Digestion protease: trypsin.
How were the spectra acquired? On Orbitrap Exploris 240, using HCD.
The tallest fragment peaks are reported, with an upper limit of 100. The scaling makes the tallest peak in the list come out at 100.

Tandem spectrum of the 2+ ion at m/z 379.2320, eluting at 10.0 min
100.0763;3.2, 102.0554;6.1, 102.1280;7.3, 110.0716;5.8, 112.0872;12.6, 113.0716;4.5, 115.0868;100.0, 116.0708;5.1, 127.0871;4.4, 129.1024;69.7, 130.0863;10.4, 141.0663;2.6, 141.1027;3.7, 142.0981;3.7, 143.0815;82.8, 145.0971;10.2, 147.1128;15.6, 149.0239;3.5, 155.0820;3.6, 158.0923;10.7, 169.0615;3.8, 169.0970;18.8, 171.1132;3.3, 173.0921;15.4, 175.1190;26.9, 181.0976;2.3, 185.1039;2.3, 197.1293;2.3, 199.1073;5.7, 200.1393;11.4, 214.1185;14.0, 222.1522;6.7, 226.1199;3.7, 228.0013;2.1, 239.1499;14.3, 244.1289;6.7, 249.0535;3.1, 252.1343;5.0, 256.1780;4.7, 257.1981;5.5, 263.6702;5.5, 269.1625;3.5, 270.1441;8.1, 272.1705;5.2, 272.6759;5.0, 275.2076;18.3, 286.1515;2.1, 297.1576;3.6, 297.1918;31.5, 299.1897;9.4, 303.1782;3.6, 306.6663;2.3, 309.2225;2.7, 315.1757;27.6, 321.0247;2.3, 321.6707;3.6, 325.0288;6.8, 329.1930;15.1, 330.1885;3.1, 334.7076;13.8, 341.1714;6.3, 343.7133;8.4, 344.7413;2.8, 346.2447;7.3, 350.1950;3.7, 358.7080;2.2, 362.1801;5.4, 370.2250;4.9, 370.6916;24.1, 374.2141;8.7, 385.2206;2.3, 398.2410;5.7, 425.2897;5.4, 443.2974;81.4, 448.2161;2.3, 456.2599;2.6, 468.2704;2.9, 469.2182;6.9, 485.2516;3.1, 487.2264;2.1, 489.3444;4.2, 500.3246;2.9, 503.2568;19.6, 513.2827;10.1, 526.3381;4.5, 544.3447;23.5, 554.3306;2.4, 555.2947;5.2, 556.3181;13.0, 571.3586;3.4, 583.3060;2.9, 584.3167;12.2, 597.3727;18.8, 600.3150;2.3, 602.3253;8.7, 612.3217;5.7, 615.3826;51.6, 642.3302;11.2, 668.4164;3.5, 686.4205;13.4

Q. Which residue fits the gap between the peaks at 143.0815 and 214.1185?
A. Gap of 71.0370 observed, consistent with residue mass 71.0371 for alanine (A).

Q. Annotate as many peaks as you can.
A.
y1: 147.1128
y2: 275.2076
y3: 346.2447
y4: 443.2974
y4(2+): 222.1522
y5: 544.3447
y5(2+): 272.6759
y6: 615.3826
y7: 686.4205
y7(2+): 343.7133
b2: 143.0815
b3: 214.1185
y1-18: 129.1024
y1-17: 130.0863
y2-18: 257.1981
y4-18: 425.2897
y5-18: 526.3381
y5-18(2+): 263.6702
y6-18: 597.3727
y6-18(2+): 299.1897
y7-18(2+): 334.7076
b4-18: 297.1576
a2: 115.0868
precursor-18(2+): 370.2250
PA-28 internal: 141.1027
AT-28 internal: 145.0971
AT-18 internal: 155.0820
PA internal: 169.0970
TP-28 internal: 171.1132
AT internal: 173.0921
TP-18 internal: 181.0976
TP internal: 199.1073
AK internal: 200.1393
AAT-18 internal: 226.1199
AAT internal: 244.1289
ATP-18 internal: 252.1343
ATP internal: 270.1441
PAK internal: 297.1918
TPAK internal: 398.2410

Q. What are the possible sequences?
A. AAATPAKK
Confidence in the match: firm

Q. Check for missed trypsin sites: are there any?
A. 1 in total, after K7.

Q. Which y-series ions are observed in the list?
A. y1, y2, y3, y4, y5, y6 and y7.

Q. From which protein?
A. Nucleolin (NCL, P19338), residues 89 to 96.